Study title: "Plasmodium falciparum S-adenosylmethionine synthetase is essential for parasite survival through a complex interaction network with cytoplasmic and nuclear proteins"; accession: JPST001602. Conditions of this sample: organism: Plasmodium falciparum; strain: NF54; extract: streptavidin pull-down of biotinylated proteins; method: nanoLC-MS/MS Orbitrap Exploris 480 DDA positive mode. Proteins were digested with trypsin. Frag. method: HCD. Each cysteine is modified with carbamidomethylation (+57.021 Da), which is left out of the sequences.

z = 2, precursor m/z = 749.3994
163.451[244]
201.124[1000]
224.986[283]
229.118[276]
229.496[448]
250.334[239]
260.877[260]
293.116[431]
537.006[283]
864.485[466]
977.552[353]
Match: DLYELVNYLIDK (fairly confident, 90%)
Theoretical neutral mass: 1496.7763 Da
Explained intensity: 59%
Bond coverage: 3 of 11
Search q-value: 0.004
Precursor neutral mass: 1496.784 Da
Labelled peaks:
mz,ion
201.124,a2
864.485,y7
293.116,internal-YE
977.552,y8
229.118,b2